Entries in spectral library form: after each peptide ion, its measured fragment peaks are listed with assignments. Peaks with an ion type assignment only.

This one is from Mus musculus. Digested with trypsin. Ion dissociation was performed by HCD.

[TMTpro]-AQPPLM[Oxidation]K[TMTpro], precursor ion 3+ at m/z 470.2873
BEGIN PEAKS
811.500 [2] = b(5)+
808.495 [8] = y(4)+
794.473 [1] = b(5)-NH3+
744.493 [13] = y(4)-CH4SO+
711.439 [8] = y(3)+
647.440 [8] = y(3)-CH4SO+
598.355 [21] = y(2)+
534.357 [22] = y(2)-CH4SO+
504.310 [100] = b(2)+
487.284 [5] = b(2)-NH3+
476.315 [8] = a(2)+
455.234 [1] = internal PPLM[Oxidation]
453.276 [20] = y(5)++
451.320 [19] = y(1)+
421.277 [13] = y(5)-CH4SO++
404.750 [3] = y(4)++
376.251 [32] = b(1)+
372.750 [3] = y(4)-CH4SO++
348.256 [4] = a(1)+
308.197 [3] = internal PPL
305.214 [6] = cleaved tag
299.682 [1] = y(2)++
267.682 [4] = y(2)-CH4SO++
211.144 [2] = internal PL
195.113 [1] = internal PP
183.149 [3] = internal PL-CO
167.118 [1] = internal PP-CO
END PEAKS
Confidence in the match: 0.99

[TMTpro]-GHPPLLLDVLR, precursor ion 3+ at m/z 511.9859
BEGIN PEAKS
1035.656 [19] = y(9)+
938.603 [61] = y(8)+
921.579 [1] = y(8)-NH3+
841.550 [21] = y(7)+
728.466 [31] = y(6)+
649.392 [6] = internal PPLLLD
623.877 [3] = b(9)++
615.382 [19] = y(5)+
574.344 [11] = b(8)++
552.338 [1] = internal PLLLD
518.331 [95] = y(9)++
516.830 [2] = b(7)++
502.299 [8] = y(4)+
499.294 [100] = b(2)+
471.300 [31] = a(2)+
469.806 [17] = y(8)++
460.288 [6] = b(6)++
421.281 [4] = y(7)++
403.746 [10] = b(5)++
387.271 [17] = y(3)+
362.236 [19] = b(1)+
347.203 [1] = b(4)++
324.228 [3] = internal PLL
308.197 [4] = y(5)++
305.215 [1] = cleaved tag
298.678 [7] = b(3)++
288.203 [1] = y(2)+
271.177 [2] = y(2)-NH3+
250.151 [11] = b(2)++
211.144 [8] = internal PL
195.113 [2] = internal PP
183.149 [9] = internal PL-CO
175.119 [13] = y(1)+
167.118 [2] = internal PP-CO
158.092 [2] = y(1)-NH3+
END PEAKS
Confidence in the match: 0.99

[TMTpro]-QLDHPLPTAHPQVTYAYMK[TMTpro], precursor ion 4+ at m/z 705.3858
BEGIN PEAKS
1404.754 [17] = y(9)+
1179.639 [18] = y(7)+
1080.572 [43] = y(6)+
1037.556 [14] = b(16)++
1011.046 [25] = y(15)++
1008.580 [17] = b(6)+
1002.039 [7] = b(15)++
979.524 [40] = y(5)+
911.501 [9] = b(14)-H2O++
905.977 [38] = y(13)++
869.982 [7] = b(13)++
820.447 [10] = b(12)++
816.461 [71] = y(4)+
798.443 [63] = b(4)+
770.448 [15] = a(4)+
745.424 [87] = y(3)+
707.892 [61] = b(10)++
702.879 [11] = y(9)++
692.040 [26] = b(16)+++
668.360 [11] = b(15)+++
661.384 [100] = b(3)+
639.362 [24] = b(9)++
630.357 [16] = b(9)-H2O++
617.342 [10] = internal PLPTAH
614.006 [15] = b(14)+++
594.839 [9] = b(8)-H2O++
582.360 [89] = y(2)+
580.324 [22] = b(13)+++
547.301 [41] = b(12)+++
546.357 [8] = b(2)+
504.794 [50] = b(6)++
472.263 [8] = b(10)+++
451.320 [80] = y(1)+
448.252 [12] = b(5)++
433.273 [14] = b(1)+
426.235 [7] = internal PQVT
407.204 [13] = internal PTAH
399.725 [72] = b(4)++
325.187 [17] = internal PQV
305.215 [7] = cleaved tag
235.119 [9] = internal HP
226.119 [37] = internal PQ
211.144 [10] = internal PL
198.124 [6] = internal PQ-CO
183.149 [21] = internal PL-CO
136.076 [43] = Imm-Y
END PEAKS
Confidence in the match: 0.99